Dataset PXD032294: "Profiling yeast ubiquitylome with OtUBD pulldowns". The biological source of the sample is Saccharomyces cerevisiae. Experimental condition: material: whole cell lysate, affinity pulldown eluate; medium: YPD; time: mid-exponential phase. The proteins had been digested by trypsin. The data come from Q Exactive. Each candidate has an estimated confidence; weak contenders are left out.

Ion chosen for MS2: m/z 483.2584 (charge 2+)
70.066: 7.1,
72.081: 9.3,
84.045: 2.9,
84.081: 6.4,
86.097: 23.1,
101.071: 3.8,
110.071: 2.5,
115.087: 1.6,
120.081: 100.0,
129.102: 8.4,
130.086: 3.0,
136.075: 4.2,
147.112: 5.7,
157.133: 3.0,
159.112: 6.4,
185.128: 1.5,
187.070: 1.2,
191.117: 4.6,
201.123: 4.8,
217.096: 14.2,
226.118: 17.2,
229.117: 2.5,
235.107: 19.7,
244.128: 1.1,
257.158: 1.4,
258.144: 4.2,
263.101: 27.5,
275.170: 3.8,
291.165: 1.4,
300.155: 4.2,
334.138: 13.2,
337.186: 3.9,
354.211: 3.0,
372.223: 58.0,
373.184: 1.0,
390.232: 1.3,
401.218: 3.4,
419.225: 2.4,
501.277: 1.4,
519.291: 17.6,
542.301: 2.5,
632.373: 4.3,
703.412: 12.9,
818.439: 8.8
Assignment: FDALFPQK
P(correct): 99%
Elemental formula: C47H68N10O12
Monoisotopic mass: 964.5018 Da
Mass error: +0.4 ppm
Explained intensity: 85%
Cleavages seen: 7 of 7
Source protein: Asparagine synthetase [glutamine-hydrolyzing] 1 (ASN1, P49089)
Order not fixed by the main ion series: none
Explained peaks: 70.066 -> Imm-P, 84.045 -> Imm-Q-NH3, 84.081 -> Imm-K-NH3, 86.097 -> Imm-L/I, 101.071 -> Imm-Q, 120.081 -> Imm-F, 129.102 -> y1-H2O, 130.086 -> y1-NH3, 147.112 -> y1, 157.133 -> AL-CO internal, 185.128 -> AL internal, 187.070 -> DA internal, 226.118 -> PQ internal, 235.107 -> a2, 257.158 -> y2-H2O, 258.144 -> y2-NH3, 263.101 -> b2, 275.170 -> y2, 300.155 -> DAL internal, 334.138 -> b3, 354.211 -> y3-H2O, 372.223 -> y3, 373.184 -> FPQ internal, 501.277 -> y4-H2O, 519.291 -> y4, 632.373 -> y5, 703.412 -> y6, 818.439 -> y7